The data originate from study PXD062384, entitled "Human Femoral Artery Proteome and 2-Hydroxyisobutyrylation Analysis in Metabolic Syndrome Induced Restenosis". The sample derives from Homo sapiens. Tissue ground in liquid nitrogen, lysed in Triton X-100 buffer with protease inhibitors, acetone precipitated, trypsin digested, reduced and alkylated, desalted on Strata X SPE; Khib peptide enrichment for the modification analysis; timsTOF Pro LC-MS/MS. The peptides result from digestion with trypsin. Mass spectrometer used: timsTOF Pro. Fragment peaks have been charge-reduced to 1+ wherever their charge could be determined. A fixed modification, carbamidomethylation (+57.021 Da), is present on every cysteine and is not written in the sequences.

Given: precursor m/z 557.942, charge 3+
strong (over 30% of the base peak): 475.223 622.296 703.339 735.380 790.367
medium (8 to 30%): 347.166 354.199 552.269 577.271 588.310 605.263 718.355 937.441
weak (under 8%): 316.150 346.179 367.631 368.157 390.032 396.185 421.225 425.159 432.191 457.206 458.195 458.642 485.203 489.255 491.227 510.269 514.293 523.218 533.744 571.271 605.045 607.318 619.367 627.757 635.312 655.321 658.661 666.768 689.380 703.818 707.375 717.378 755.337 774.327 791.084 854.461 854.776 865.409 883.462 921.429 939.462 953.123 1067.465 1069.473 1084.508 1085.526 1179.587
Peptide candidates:
1. QHIENLFSDLQDGR	secure, 99%
Formula: C71H110N22O25 | Monoisotopic mass: 1670.8012 Da | Matched intensity: 71% | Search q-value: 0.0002 | From protein: Dystrophin (DMD, P11532) | Organism: Homo sapiens | Observed mass: 1670.804 Da
Ion assignments:
  790.367 y7
  735.380 b6
  622.296 b5
  475.223 y4
  703.339 y6
  588.310 y5
  718.355 b6-NH3
  347.166 y3
  605.263 b5-NH3
  937.441 y8
  552.269 precursor-NH3³⁺
  458.195 y4-NH3
  1084.508 b9
  316.150 internal SDL
  491.227 b4-NH3
  1179.587 b10-H2O